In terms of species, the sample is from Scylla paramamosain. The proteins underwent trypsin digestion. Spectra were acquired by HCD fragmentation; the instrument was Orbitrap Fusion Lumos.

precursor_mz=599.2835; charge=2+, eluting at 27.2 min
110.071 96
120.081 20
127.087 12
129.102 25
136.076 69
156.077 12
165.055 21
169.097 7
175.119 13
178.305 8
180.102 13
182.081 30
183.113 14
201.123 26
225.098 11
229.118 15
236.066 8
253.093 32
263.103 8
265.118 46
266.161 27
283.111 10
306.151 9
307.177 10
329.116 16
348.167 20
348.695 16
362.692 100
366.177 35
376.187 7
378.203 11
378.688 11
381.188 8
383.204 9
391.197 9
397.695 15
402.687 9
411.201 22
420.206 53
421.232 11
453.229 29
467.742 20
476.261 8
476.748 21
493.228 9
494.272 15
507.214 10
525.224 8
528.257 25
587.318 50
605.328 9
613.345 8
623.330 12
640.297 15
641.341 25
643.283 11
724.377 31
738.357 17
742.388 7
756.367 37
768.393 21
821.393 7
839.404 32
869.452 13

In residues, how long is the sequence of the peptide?
9 residues.

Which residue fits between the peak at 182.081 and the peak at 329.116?
The match is methionine (M) with oxidation: gap 147.035, residue mass 147.035.

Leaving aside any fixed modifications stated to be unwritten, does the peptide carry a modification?
Yes, report oxidation on M8.

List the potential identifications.
LDHKFDLM[+15.9949]Y - very strong, 99%

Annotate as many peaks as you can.
110.07 (Imm-H), 120.08 (Imm-F), 136.08 (Imm-Y), 182.08 (y1), 201.12 (a2), 229.12 (b2), 265.12 (y2-CH4SO), 329.12 (y2), 348.17 (b3-H2O), 366.18 (b3), 376.19 (int FDL), 378.20 (y3-CH4SO), 378.69 (b6²⁺), 381.19 (int DHK), 391.20 (int KFD), 476.26 (b4-H2O), 493.23 (y4-CH4SO), 494.27 (b4), 528.26 (int DHKF), 613.35 (a5), 623.33 (b5-H2O), 640.30 (y5-CH4SO), 641.34 (b5), 738.36 (b6-H2O), 756.37 (b6), 768.39 (y6-CH4SO), 869.45 (b7)